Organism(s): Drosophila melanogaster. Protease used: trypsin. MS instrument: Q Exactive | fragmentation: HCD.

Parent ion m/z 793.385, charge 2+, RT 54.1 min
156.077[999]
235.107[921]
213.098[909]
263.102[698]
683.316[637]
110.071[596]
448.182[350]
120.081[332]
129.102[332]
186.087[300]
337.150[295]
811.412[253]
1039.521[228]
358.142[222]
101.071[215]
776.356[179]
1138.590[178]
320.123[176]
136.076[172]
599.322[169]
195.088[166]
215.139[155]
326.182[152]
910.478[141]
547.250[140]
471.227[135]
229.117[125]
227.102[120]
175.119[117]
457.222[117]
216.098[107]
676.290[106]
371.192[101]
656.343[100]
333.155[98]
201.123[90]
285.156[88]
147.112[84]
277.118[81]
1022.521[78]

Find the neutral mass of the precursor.
It is 1584.755 Da, since (m/z − 1.00728) × 2 gives that value.

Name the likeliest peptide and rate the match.
DFGQVEVKPEMIGH (very strong, 99%)

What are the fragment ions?
y1: 156.077
y2: 213.098
y3: 326.182
y4: 457.222
y6: 683.316
y7: 811.412
y8: 910.478
y9: 1039.521
y10: 1138.590
b2: 263.102
b3: 320.123
b4: 448.182
b5: 547.250
b6: 676.290
y2-H2O: 195.088
a2: 235.107
int. GQ: 186.087
int. VE-CO: 201.123
int. PE: 227.102
int. VE: 229.117
int. GQV: 285.156
int. FGQ: 333.155
int. PEM: 358.142
int. PEMI: 471.227
imm(Q): 101.071
imm(H): 110.071
imm(F): 120.081